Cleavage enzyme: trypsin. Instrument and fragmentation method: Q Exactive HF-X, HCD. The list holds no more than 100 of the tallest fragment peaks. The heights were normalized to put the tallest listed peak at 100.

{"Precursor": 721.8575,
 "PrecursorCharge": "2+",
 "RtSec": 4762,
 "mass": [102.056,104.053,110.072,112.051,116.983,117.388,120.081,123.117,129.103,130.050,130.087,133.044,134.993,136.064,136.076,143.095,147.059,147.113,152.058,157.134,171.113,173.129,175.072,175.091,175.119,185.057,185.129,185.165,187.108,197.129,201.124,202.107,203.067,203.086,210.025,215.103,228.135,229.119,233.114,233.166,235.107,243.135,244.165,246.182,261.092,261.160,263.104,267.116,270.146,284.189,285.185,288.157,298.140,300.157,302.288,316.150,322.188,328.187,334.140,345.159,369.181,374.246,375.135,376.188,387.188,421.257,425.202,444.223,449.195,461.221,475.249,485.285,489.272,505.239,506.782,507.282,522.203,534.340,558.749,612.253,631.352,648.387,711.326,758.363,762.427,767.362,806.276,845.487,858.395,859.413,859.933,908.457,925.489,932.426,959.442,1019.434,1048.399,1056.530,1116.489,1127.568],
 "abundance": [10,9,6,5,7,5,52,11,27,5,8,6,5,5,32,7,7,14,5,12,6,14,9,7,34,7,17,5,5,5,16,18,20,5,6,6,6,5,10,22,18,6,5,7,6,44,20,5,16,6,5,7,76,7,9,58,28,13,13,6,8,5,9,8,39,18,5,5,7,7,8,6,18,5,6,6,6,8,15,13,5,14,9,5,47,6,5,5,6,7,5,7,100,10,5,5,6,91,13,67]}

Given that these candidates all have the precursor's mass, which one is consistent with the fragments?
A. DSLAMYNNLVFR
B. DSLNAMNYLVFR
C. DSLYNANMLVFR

Candidate A, DSLAMYNNLVFR. Matched b and y fragment ions: 12 for A, 7 for B and 7 for C.

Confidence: 99%
Fragment annotation:
175.119  y1
322.188  y2
421.257  y3
534.340  y4
648.387  y5
762.427  y6
925.489  y7
1056.530  y8
1127.568  y9
203.067  b2
316.150  b3
387.188  b4
631.352  y5-17
908.457  y7-17
185.057  b2-18
298.140  b3-18
369.181  b4-18
175.072  a2
288.157  a3
157.134  int LA-28
173.129  int SL-28
175.091  int AM-28
185.129  int LA
201.124  int SL
203.086  int AM
228.135  int NL
505.239  int YNNL
104.053  immonium M
120.081  immonium F
136.076  immonium Y